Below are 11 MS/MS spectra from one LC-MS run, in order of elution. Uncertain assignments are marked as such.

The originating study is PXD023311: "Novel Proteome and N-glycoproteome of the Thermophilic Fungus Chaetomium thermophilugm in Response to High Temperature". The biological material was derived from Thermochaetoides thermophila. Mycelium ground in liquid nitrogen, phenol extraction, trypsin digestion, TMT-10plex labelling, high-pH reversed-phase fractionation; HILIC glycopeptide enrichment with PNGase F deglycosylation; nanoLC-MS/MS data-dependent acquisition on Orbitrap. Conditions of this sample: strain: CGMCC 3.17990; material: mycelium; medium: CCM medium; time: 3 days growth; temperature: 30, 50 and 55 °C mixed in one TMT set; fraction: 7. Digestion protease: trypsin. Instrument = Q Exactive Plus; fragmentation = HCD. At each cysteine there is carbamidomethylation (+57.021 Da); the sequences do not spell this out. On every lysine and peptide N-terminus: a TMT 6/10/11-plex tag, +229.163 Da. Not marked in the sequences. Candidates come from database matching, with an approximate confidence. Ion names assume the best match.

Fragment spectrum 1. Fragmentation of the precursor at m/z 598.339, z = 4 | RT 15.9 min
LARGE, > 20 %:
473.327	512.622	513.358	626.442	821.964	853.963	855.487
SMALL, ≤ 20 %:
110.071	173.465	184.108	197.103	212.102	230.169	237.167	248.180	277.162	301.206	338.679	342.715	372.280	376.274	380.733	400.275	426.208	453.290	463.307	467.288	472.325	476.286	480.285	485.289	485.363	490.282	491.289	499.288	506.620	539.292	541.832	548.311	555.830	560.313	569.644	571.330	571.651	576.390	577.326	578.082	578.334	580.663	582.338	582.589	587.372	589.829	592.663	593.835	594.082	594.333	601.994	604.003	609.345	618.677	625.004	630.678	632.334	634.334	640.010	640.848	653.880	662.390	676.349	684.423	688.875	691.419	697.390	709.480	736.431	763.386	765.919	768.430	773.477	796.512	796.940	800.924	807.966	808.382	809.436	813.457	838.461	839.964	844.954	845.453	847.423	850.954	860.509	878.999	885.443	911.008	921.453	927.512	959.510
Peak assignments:
y1 376.274
y2 473.327
y2(2+) 237.167
y3 587.372
y4 684.423
y4(2+) 342.715
y6 855.487
y10(2+) 640.848
y11(2+) 697.390
y12(2+) 765.919
y13(2+) 809.436
b1 301.206
b2 400.275
b3 513.358
b4 626.442
b5 773.477
b6 860.509
b7(2+) 499.288
b8(2+) 555.830
b10(2+) 662.390
b12(2+) 768.430
b12(3+) 512.622
b13(2+) 796.940
b14(2+) 853.963
b14(3+) 569.644
b15(3+) 601.994
b16(2+) 959.510
b16(3+) 640.010
y6-NH3 838.461
y10-NH3(2+) 632.334
y11-NH3(2+) 688.875
y13-NH3(2+) 800.924
b5-CH4SO 709.480
b6-CH4SO 796.512
b7-H2O(2+) 490.282
b10-NH3(2+) 653.880
b14-H2O(2+) 844.954
b14-NH3(2+) 845.453
a2 372.280
a3 485.363
prec-CH4SO(4+) 582.338
prec-H2O(4+) 593.835
prec-NH3(4+) 594.082
internal-NP-CO 184.108
internal-NP 212.102
internal-GRPN[+0.9840] 426.208
imm H 110.071
cleaved tag 230.169
prec-CH4SO(4+) M+1 582.589
prec-NH3(4+) M+1 594.333
Ranking: {"AVILM[+15.9949]SHLGRPN[+0.9840]GNPNPK": 0.98}
Modified residues: oxidation on M5 and deamidation on N12 | Share of listed intensity explained: 70% | From protein: Phosphoglycerate kinase (CTHT_0037370, G0S7X8) | Organism: Chaetomium thermophilum | Precursor neutral mass: 2389.327 Da

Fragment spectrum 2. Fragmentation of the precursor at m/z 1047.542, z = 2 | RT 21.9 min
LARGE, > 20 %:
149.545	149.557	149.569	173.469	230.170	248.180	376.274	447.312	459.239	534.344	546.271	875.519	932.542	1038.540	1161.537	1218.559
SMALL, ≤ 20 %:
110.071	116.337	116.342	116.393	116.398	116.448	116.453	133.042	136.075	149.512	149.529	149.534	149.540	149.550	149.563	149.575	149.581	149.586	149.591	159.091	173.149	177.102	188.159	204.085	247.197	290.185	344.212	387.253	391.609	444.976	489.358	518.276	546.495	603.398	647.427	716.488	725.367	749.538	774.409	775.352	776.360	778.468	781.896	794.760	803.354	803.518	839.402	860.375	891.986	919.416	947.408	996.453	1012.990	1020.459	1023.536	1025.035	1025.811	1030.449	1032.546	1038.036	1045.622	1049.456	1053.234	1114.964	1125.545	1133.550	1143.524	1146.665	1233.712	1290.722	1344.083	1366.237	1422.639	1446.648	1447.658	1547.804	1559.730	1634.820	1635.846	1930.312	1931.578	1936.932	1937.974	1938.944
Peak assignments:
y1 376.274
y2 447.312
y3 534.344
y4 647.427
y5 778.468
y6 875.519
y7 932.542
y8 1045.622
y9 1146.665
y10 1233.712
y11 1290.722
y13 1547.804
y13(2+) 774.409
b1 344.212
b2 459.239
b3 546.271
b5 803.354
b6 860.375
b7 947.408
b9 1161.537
b10 1218.559
b12 1446.648
b13 1559.730
b8-H2O 1030.449
b9-H2O 1143.524
a3 518.276
a7 919.416
a9 1133.550
prec-H2O(2+) 1038.036
imm C(cam) 133.042
cleaved tag 230.170
prec-H2O(2+) M+1 1038.540
b12 M+1 1447.658
Ranking: {"NDSPCGSTIGPMLSAK picked at isotope +1": 0.99}
Modified residues: only the fixed ones | Share of listed intensity explained: 57% | From protein: aspartyl aminopeptidase (CTHT_0070450, G0SHL4) | Organism: Chaetomium thermophilum | Precursor neutral mass: 2093.069 Da (M+1 peak)

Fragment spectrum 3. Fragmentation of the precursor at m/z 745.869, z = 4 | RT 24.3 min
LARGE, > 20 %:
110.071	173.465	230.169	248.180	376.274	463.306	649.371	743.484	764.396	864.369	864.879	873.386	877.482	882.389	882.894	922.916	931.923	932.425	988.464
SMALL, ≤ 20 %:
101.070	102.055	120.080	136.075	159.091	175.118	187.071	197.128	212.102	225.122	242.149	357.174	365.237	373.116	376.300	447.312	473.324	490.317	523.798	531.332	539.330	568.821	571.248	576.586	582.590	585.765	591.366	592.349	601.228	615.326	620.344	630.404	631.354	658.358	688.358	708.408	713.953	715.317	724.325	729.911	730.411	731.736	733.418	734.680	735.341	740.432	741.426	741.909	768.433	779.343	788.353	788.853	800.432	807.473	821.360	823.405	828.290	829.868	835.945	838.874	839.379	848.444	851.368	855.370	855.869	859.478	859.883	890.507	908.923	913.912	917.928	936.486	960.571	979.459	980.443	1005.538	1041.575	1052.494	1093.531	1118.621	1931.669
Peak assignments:
y1 376.274
y2 463.306
y3 592.349
y4 649.371
y5 764.396
y6 877.482
y7 1005.538
y8 1118.621
b10(2+) 724.325
b11(2+) 788.353
b12(2+) 838.874
b13(2+) 882.389
b14(2+) 931.923
b15(2+) 988.464
b16(2+) 1052.494
y4-H2O 631.354
y6-H2O 859.478
b8-H2O(2+) 585.765
b10-H2O(2+) 715.317
b11-H2O(2+) 779.343
b12-H2O(2+) 829.868
b13-H2O(2+) 873.386
b14-H2O(2+) 922.916
b15-H2O(2+) 979.459
internal-GE 187.071
internal-IQ 242.149
internal-QLD 357.174
imm Q 101.070
imm E 102.055
imm H 110.071
imm Y 136.075
cleaved tag 230.169
b11(2+) M+1 788.853
b12(2+) M+1 839.379
b13(2+) M+1 882.894
b14(2+) M+1 932.425
Ranking: {"EGN[+0.9840]DLYHEMQQTSVIQLDGESK": 0.70, "EGNDLYHEMQ[+0.9840]QTSVIQLDGESK": 0.15}
From protein: ATP synthase subunit beta (CTHT_0006240, G0RYC9) | Organism: Chaetomium thermophilum | Precursor neutral mass: 2979.447 Da

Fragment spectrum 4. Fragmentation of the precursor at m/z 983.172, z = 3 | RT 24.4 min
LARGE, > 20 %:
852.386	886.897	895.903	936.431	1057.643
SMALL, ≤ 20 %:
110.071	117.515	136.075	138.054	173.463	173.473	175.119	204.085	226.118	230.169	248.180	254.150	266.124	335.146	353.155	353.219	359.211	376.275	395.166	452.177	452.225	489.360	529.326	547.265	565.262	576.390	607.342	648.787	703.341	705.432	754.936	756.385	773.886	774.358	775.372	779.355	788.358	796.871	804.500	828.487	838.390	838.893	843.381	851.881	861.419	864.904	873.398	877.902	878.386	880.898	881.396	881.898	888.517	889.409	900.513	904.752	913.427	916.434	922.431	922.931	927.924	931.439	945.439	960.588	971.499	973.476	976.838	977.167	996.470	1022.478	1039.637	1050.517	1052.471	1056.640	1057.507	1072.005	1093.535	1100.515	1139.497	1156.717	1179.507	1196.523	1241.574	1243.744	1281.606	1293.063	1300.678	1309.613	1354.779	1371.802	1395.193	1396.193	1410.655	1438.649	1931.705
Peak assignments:
y1 376.275
y2 489.360
y3 576.390
y4 705.432
y4(2+) 353.219
y5 804.500
y7 960.588
y8 1057.643
y8(2+) 529.326
y9 1156.717
y10 1243.744
y11 1371.802
y12(2+) 754.936
b1 359.211
b4 703.341
b6 889.409
b7 1052.471
b8 1139.497
b9 1196.523
b10 1309.613
b11 1438.649
b12(2+) 788.358
b13(2+) 852.386
b14(2+) 895.903
b15(2+) 945.439
b17(2+) 1022.478
b18(2+) 1072.005
y8-H2O 1039.637
y11-NH3 1354.779
b9-NH3 1179.507
b12-H2O(2+) 779.355
b13-H2O(2+) 843.381
b14-H2O(2+) 886.897
b15-H2O(2+) 936.431
a6 861.419
a10 1281.606
a11 1410.655
prec-H2O(3+) 976.838
prec-NH3(3+) 977.167
internal-VPG 254.150
internal-HQ 266.124
internal-HQS-H2O 335.146
internal-HQS 353.155
internal-EHQ 395.166
internal-HQSV 452.225
imm H 110.071
imm Y 136.075
cleaved tag 230.169
Ranking: {"ENTEGEYSGLEHQSVPGVVESLK picked at isotope +1": 0.99}
Modified residues: only the fixed ones | Share of listed intensity explained: 74% | From protein: Isocitrate dehydrogenase [NAD] subunit 1, mitochondrial (CTHT_0055800, G0SC38) | Organism: Chaetomium thermophilum | Precursor neutral mass: 2946.494 Da (M+1 peak)

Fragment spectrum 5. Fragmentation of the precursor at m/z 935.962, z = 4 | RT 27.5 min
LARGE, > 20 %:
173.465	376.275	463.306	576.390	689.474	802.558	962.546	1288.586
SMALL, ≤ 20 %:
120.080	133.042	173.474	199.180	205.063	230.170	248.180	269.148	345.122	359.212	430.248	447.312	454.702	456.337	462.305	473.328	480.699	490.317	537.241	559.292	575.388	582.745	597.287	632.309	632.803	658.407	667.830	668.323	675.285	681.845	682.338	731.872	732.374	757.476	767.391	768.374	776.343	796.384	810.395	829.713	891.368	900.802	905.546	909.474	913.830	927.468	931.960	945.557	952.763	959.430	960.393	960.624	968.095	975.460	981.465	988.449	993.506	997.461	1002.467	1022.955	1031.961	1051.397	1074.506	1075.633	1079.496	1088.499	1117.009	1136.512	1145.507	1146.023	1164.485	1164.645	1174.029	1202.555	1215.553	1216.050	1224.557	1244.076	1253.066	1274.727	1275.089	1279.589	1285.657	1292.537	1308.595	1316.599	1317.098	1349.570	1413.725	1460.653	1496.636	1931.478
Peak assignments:
y1 376.275
y2 463.306
y3 576.390
y4 689.474
y5 802.558
y7 960.624
b1 359.212
b2 430.248
b3 559.292
b5 776.343
b6 891.368
b7 1051.397
b8 1164.485
b9 1292.537
b10 1349.570
b11 1496.636
b15(2+) 988.449
b16(2+) 1031.961
b17(2+) 1088.499
b18(2+) 1117.009
b20(2+) 1174.029
b21(2+) 1224.557
b22(2+) 1253.066
b23(2+) 1288.586
b24(2+) 1317.098
y11-H2O 1274.727
b16-H2O(2+) 1022.955
b17-H2O(2+) 1079.496
b19-H2O(2+) 1136.512
b21-H2O(2+) 1215.553
b21-NH3(2+) 1216.050
b23-H2O(2+) 1279.589
b24-NH3(2+) 1308.595
b27-H2O(2+) 1460.653
internal-GM[+15.9949] 205.063
imm F 120.080
imm C(cam) 133.042
cleaved tag 230.170
Ranking: {"EAEGCDCLQGFQITHSLGGGTGAGM[+15.9949]GTLLISK picked at isotope +1": 0.99}
Modified residues: oxidation on M25 | Share of listed intensity explained: 63% | From protein: Tubulin beta chain (CTHT_0041050, G0SA54) | Organism: Chaetomium thermophilum | Precursor neutral mass: 3739.819 Da (M+1 peak)

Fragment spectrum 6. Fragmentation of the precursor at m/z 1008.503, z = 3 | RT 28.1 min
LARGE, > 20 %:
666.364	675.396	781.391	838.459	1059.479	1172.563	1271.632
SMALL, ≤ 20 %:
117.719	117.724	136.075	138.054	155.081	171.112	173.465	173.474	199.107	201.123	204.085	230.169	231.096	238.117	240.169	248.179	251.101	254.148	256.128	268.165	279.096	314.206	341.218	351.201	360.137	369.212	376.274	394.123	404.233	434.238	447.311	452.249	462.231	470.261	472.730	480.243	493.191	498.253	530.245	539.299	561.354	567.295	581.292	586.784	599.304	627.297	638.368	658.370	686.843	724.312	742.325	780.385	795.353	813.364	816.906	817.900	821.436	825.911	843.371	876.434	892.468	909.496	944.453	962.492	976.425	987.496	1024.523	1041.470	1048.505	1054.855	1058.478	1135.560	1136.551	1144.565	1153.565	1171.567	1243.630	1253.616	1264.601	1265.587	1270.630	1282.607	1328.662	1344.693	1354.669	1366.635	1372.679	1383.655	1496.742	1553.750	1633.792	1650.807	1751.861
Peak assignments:
y1 376.274
y2 447.311
y3 561.354
y4 675.396
y5 838.459
y6 909.496
y7 1024.523
y8 1153.565
y9 1282.607
y10 1383.655
y11 1496.742
y12 1553.750
y13 1650.807
y13(2+) 825.911
y14 1751.861
y14(2+) 876.434
b2 404.233
b3 567.295
b4 666.364
b5 781.391
b6 944.453
b7 1059.479
b8 1172.563
b9 1271.632
b10 1372.679
y4-NH3 658.370
y5-NH3 821.436
y6-NH3 892.468
y8-H2O 1135.560
y9-H2O 1264.601
y9-NH3 1265.587
y10-NH3 1366.635
y13-NH3 1633.792
y13-H2O(2+) 816.906
b7-H2O 1041.470
b9-H2O 1253.616
b10-H2O 1354.669
a3 539.299
a4 638.368
a8 1144.565
a9 1243.630
a10 1344.693
internal-PG 155.081
internal-GL 171.112
internal-TP 199.107
internal-VT 201.123
internal-TE 231.096
internal-TPG-H2O 238.117
internal-SY 251.101
internal-TPG 256.128
internal-PGL 268.165
internal-DY 279.096
internal-LVT 314.206
internal-TEE 360.137
internal-TPGL 369.212
internal-DYD 394.123
internal-VDYD 493.191
internal-PGLTE 498.253
internal-PGLTEE 627.297
imm Y 136.075
cleaved tag 230.169
Ranking: {"SSYVDYDLVTPGLTEEDAYNNAK picked at isotope +1": 0.99}
Modified residues: only the fixed ones | Share of listed intensity explained: 84% | From protein: Fimbrin (CTHT_0045270, G0S9B9) | Organism: Chaetomium thermophilum | Precursor neutral mass: 3022.487 Da (M+1 peak)

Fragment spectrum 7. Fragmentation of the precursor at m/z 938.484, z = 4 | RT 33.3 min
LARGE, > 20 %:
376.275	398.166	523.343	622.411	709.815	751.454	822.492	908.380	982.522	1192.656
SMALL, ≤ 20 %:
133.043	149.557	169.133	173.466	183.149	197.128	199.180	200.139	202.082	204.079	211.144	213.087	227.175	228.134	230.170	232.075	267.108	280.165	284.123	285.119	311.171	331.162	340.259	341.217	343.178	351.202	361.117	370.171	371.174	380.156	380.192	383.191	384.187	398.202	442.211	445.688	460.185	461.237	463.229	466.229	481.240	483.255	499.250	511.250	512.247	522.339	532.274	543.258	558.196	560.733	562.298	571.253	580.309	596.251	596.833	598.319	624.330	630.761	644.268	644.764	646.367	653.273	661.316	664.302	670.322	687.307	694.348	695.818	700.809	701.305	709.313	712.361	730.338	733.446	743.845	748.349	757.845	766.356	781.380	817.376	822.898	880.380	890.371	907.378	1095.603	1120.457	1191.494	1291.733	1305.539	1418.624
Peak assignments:
y1 376.275
y2 523.343
y3 622.411
y4 751.454
y5 822.492
y6 982.522
y7 1095.603
y8 1192.656
y8(2+) 596.833
y9 1291.733
y9(2+) 646.367
b2 461.237
b3 532.274
b4 661.316
b5 748.349
b6 908.380
b8 1120.457
b9 1191.494
b10 1305.539
b11 1418.624
y4-H2O 733.446
y6-NH3(2+) 483.255
b5-H2O 730.338
b6-H2O 890.371
a6 880.380
internal-PV-CO 169.133
internal-PI-CO 183.149
internal-PV 197.128
internal-IL-CO 199.180
internal-NI-CO 200.139
internal-SN 202.082
internal-CA-CO 204.079
internal-PI 211.144
internal-PD 213.087
internal-IL 227.175
internal-NI 228.134
internal-CA 232.075
internal-PDA 284.123
internal-NPV 311.171
internal-ILI 340.259
internal-NIL 341.217
internal-CAE 361.117
internal-PIC 371.174
internal-PDAN 398.166
internal-SNPV 398.202
internal-PICA 442.211
internal-CAEV 460.185
internal-PVNST 499.250
internal-PDANI 511.250
internal-PICAE 571.253
internal-PVNSTV 598.319
internal-PDANIL 624.330
internal-PICAEV 670.322
imm C(cam) 133.043
cleaved tag 230.170
Ranking: {"ACAESCPDANILIISNPVNSTVPICAEVFK picked at isotope +3": 0.85, "ACAESCPDANILIISN[+0.9840]PVNSTVPICAEVFK picked at isotope +2": 0.05, "ACAESCPDANILIISNPVN[+0.9840]STVPICAEVFK picked at isotope +2": 0.05}
Modified residues: only the fixed ones | Share of listed intensity explained: 71% | From protein: Malate dehydrogenase (CTHT_0032190, G0S4Z3) | Organism: Chaetomium thermophilum | Precursor neutral mass: 3749.907 Da (M+3 peak)

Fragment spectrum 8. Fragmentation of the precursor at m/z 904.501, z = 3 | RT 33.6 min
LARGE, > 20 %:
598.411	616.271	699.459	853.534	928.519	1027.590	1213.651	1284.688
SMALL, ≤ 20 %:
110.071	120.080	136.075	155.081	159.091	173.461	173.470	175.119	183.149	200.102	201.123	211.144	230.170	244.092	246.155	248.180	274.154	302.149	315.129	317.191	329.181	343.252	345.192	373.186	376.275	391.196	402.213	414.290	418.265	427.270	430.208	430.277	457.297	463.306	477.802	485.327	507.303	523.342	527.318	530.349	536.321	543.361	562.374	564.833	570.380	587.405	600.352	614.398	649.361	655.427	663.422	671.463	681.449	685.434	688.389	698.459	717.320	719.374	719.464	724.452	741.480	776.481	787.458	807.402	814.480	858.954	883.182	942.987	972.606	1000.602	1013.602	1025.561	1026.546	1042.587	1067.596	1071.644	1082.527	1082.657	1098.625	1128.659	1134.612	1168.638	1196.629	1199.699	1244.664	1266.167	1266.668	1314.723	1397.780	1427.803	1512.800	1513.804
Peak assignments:
y1 175.119
y2 246.155
y3 317.191
y4 430.277
y5 543.361
y6 614.398
y7 685.434
y8 814.480
y9 928.519
y10 1027.590
y11 1098.625
y12 1213.651
y13 1284.688
y14 1397.780
y15 1512.800
b1 343.252
b2 414.290
b3 485.327
b4 598.411
b5 699.459
b7 853.534
b8 1000.602
b9 1071.644
b10 1128.659
b11 1199.699
b12 1314.723
b13 1427.803
y12-NH3 1196.629
y13-H2O 1266.668
b5-H2O 681.449
a5 671.463
a8 972.606
internal-PG 155.081
internal-AGA 200.102
internal-NE 244.092
internal-PGF 302.149
internal-NEA 315.129
internal-PGFA 373.186
internal-PGFAG 430.208
imm F 120.080
cleaved tag 230.170
y15 M+1 1513.804
Ranking: {"LAALTPGFAGADIAN[+0.9840]AVNEAALIAAR": 0.90}
Modified residues: deamidation on N15 | Share of listed intensity explained: 66% | From protein: Mitochondrial respiratory chain complexes assembly protein rca1-like protein (CTHT_0029080, G0S820) | Organism: Chaetomium thermophilum | Precursor neutral mass: 2710.481 Da

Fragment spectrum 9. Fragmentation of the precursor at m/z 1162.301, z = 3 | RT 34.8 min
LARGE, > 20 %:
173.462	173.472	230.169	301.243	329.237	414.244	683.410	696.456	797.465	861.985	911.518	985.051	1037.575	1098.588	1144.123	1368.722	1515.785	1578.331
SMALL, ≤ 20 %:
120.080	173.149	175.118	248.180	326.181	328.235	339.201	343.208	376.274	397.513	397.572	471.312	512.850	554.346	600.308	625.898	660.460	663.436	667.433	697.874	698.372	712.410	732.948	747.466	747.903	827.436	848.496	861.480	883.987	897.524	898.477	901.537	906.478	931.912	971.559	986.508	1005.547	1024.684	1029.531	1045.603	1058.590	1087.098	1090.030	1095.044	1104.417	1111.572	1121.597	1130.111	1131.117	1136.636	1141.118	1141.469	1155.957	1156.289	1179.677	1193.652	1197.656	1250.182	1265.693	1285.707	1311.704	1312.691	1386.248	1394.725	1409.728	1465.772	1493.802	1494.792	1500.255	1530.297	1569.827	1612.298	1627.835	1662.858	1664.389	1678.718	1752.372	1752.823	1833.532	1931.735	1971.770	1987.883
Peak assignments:
y1 175.118
y3 343.208
y4 414.244
y6 600.308
y8 827.436
y9 898.477
y11 1098.588
y12 1197.656
y13 1311.704
y14 1368.722
y15 1515.785
y16 1662.858
y25(2+) 1465.772
y27(2+) 1578.331
b1 329.237
b3 554.346
b4 667.433
b5 1024.684
b5(2+) 512.850
b7(2+) 625.898
b8(2+) 683.410
b9(2+) 732.948
b10(2+) 797.465
b11(2+) 861.985
b12(2+) 911.518
b13(2+) 985.051
b14(2+) 1058.590
b15(2+) 1087.098
b16(2+) 1144.123
b17(2+) 1193.652
b21(2+) 1386.248
y3-NH3 326.181
y27-NH3(2+) 1569.827
a1 301.243
prec-H2O(3+) 1155.957
prec-NH3(3+) 1156.289
internal-PQI 339.201
internal-PQIK 696.456
imm F 120.080
cleaved tag 230.169
Ranking: {"VPQIKPEDVEEVFFGNVLSANLGQ[+0.9840]APAR picked at isotope +1": 0.80, "VPQIKPEDVEEVFFGNVLSAN[+0.9840]LGQAPAR picked at isotope +1": 0.10}
From protein: acetyl-CoA C-acetyltransferase (CTHT_0054890, G0SBV1) | Organism: Chaetomium thermophilum | Precursor neutral mass: 3483.881 Da (M+1 peak)

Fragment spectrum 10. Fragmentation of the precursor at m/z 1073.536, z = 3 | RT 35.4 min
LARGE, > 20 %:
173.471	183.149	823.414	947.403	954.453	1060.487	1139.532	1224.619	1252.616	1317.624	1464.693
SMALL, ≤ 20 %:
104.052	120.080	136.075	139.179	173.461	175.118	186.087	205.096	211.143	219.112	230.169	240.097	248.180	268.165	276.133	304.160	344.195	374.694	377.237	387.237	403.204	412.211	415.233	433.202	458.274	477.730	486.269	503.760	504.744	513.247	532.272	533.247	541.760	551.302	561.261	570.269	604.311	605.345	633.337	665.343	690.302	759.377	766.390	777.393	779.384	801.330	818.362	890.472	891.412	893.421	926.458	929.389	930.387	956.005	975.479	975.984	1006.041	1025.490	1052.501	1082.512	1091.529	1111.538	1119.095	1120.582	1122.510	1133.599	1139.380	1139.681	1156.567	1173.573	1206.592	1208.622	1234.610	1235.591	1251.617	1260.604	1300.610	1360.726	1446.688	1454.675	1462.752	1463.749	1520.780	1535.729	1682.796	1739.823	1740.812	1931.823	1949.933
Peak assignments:
y1 175.118
y2 304.160
y3 433.202
y4 561.261
y5 690.302
y6 818.362
y7 947.403
y8 1060.487
y9 1173.573
y10 1260.604
y11 1317.624
y12 1464.693
y13 1535.729
y14 1682.796
y15 1739.823
b1 377.237
b3 551.302
b4 665.343
b5 766.390
b6 823.414
b7 954.453
b8 1025.490
b9 1082.512
b10 1139.532
b11 1252.616
y6-NH3 801.330
y7-H2O 929.389
y12-H2O 1446.688
b10-NH3 1122.510
b11-H2O 1234.610
b11-NH3 1235.591
a7 926.458
a10 1111.538
a11 1224.619
internal-AGG 186.087
internal-GF 205.096
internal-FA 219.112
internal-GFA 276.133
imm M 104.052
imm F 120.080
cleaved tag 230.169
y7-H2O M+1 930.387
y15 M+1 1740.812
Ranking: {"FSSNTGMAGGIP[+15.9949]IGFAFGSLIEQEQEER picked at isotope +1": 0.90}
Modified residues: oxidation on P12 | Share of listed intensity explained: 66% | From protein: Putative chromatin structure-remodeling complex protein (CTHT_0030980, G0S475) | Organism: Chaetomium thermophilum | Precursor neutral mass: 3217.586 Da (M+1 peak)

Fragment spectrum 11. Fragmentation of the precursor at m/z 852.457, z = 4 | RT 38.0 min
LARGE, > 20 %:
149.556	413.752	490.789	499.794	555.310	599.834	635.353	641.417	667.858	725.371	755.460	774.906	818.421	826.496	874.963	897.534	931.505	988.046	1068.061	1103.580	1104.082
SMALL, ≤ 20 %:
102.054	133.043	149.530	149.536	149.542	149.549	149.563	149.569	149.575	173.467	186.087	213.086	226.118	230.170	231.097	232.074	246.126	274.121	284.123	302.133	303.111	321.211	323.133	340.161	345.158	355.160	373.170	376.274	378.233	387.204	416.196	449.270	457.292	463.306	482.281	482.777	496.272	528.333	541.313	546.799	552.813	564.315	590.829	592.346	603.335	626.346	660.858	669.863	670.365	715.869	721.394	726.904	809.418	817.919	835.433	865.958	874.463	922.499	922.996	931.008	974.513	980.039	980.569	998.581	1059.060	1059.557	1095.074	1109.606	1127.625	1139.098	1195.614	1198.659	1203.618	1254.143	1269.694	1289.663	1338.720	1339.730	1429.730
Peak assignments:
y1 376.274
y2 463.306
y3 592.346
y4 721.394
y5 835.433
y6(2+) 496.272
y7(2+) 552.813
y8(2+) 603.335
y9(2+) 667.858
y10(2+) 725.371
y11(2+) 774.906
y12(2+) 818.421
y13(2+) 874.963
y14(2+) 931.505
y15(2+) 988.046
y16(2+) 1068.061
y17(2+) 1103.580
y18(2+) 1139.098
y19(2+) 1203.618
y20(2+) 1254.143
y21(2+) 1289.663
b2 457.292
b3 528.333
b4 641.417
b5 755.460
b6 826.496
b7 897.534
b8 998.581
b9 1127.625
b10 1198.659
b11 1269.694
b12 1429.730
y6-NH3 974.513
y12-H2O(2+) 809.418
y13-H2O(2+) 865.958
y14-H2O(2+) 922.499
y14-NH3(2+) 922.996
y16-H2O(2+) 1059.060
y16-NH3(2+) 1059.557
y17-NH3(2+) 1095.074
b8-H2O 980.569
b9-H2O 1109.606
internal-NA 186.087
internal-TE-H2O 213.086
internal-TE 231.097
internal-AC 232.074
internal-CL-CO 246.126
internal-CL 274.121
internal-ATE-H2O 284.123
internal-ATE 302.133
internal-AAC 303.111
internal-ACL 345.158
internal-AATE 373.170
internal-CLI 387.204
internal-AACL 416.196
imm E 102.054
imm C(cam) 133.043
cleaved tag 230.170
y17(2+) M+1 1104.082
Ranking: {"INAINAATEAACLILSVDETIRNEESK picked at isotope +3": 0.99}
Modified residues: only the fixed ones | Share of listed intensity explained: 67% | From protein: T-complex protein 1 subunit eta (CTHT_0018870, G0S2X8) | Organism: Chaetomium thermophilum | Precursor neutral mass: 3405.799 Da (M+3 peak)